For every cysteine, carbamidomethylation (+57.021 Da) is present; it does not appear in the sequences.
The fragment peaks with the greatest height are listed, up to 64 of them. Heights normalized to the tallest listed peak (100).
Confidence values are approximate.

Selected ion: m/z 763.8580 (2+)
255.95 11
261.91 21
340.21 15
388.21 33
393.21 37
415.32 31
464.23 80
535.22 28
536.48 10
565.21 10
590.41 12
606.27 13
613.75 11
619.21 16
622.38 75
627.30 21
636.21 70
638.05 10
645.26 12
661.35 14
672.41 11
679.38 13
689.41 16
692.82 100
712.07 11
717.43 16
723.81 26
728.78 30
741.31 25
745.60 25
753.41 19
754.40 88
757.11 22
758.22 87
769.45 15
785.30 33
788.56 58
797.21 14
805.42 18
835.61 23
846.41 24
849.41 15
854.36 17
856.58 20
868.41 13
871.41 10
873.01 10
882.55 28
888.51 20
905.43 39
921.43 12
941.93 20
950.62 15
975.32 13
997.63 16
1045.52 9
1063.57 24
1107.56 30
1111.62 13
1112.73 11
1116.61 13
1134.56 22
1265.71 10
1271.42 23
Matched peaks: y12^2 = 692.82, parent-18^2 = 754.40, b7 = 758.22, y4 = 464.23, y6 = 622.38, y11^2 = 636.21, b8 = 905.43, y3 = 393.21, a4 = 388.21, y8 = 882.55, y5 = 535.22, b7-17 = 741.31, b10 = 1063.57, y11 = 1271.42, b11 = 1134.56, b6-18 = 627.30, y9 = 997.63, y7 = 769.45, b11-18 = 1116.61, y10 = 1111.62, b6 = 645.26, y10 13C = 1112.73, b3 = 255.95, b12 = 1265.71, b10-18 = 1045.52
Peptide: AALCNDLFSAAMSR
Assignment confidence: very high
Modifications: only the fixed ones
Formula: C63H103N19O21S2
Bond coverage: 11 of 13
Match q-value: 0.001
Order not fixed by the main ion series: S13-R14

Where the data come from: The sample analysed here came from Desulfosarcina variabilis str. Montpellier. Desulfosarcina variabilis 3be13, a sulfate-reducing bacterium, was grown on different organic substrates and analysed by shotgun proteomics. The design compares protein abundance across substrate adaptation conditions with biological replicates. Experimental condition: strain: 3be13; material: cell pellet. Proteins were proteolysed with trypsin. The mass spectrometer used for acquisition was Bruker Daltonics amaZon series. Expect fragment mass errors of up to 0.5 m/z.